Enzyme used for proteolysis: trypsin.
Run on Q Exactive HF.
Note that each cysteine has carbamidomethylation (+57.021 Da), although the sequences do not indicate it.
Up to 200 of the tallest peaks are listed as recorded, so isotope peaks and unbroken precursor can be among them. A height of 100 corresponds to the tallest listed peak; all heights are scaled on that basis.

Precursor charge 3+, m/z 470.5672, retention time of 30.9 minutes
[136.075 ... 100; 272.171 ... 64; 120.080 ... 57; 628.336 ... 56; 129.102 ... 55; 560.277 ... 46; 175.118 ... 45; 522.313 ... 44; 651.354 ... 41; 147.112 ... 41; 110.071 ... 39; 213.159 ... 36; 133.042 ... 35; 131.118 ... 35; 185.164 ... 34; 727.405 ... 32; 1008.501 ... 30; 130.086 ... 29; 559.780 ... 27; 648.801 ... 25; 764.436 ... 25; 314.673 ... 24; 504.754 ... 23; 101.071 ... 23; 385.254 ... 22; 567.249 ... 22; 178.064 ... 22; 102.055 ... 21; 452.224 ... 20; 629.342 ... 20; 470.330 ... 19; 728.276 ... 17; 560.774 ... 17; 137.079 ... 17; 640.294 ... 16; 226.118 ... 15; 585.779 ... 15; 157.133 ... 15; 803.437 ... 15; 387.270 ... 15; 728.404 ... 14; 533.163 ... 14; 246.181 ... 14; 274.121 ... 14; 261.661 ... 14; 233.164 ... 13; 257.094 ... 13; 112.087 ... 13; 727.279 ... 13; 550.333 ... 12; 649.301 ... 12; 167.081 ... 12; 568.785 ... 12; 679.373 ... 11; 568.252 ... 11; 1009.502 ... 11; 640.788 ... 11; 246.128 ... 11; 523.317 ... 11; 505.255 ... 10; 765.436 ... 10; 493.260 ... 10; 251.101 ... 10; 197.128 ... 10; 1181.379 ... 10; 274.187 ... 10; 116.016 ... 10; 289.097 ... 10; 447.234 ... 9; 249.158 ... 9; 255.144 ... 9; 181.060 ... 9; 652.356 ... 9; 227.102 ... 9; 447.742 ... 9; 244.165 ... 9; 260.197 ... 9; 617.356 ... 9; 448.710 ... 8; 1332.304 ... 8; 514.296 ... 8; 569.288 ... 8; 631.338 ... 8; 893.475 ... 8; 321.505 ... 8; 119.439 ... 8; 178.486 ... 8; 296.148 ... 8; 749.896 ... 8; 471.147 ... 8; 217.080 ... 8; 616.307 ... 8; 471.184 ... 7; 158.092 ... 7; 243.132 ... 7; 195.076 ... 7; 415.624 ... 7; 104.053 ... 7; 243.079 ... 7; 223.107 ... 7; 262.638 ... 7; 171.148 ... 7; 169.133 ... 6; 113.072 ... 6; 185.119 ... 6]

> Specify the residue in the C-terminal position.
R, that is, arginine.

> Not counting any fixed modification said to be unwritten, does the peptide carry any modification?
No, nothing to report.

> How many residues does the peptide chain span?
The peptide is 11 residues long.

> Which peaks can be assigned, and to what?
y1: 175.118
y2: 272.171
y3: 385.254
y4: 522.313
y4(2+): 261.661
y5: 651.354
y6: 764.436
y7: 893.475
y8: 1008.501
y8(2+): 504.754
y9(2+): 568.785
y10(2+): 648.801
b2: 274.121
y1-NH3: 158.092
y2-NH3: 255.144
y9-H2O(2+): 559.780
y9-NH3(2+): 560.277
y10-NH3(2+): 640.294
a2: 246.128
internal CQDE: 533.163
immonium Q: 101.071
immonium E: 102.055
immonium H: 110.071
immonium R-NH3: 112.087
immonium C(cam): 133.042
y8(2+) iso1: 505.255
y4 iso1: 523.317
y9-NH3(2+) iso1: 560.774
y9(2+) iso1: 569.288
y10(2+) iso1: 649.301
y5 iso1: 652.356
y6 iso1: 765.436
y8 iso1: 1009.502

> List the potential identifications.
LCQDEIEHLPR
Probability: 99%

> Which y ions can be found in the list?
y1, y2, y3, y4, y5, y6, y7, y8, y9 and y10.

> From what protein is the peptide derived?
Apoptosis inhibitor 5-like (LOC116306819, A0A6P8J5X7, Actinia tenebrosa), residues 89 to 99.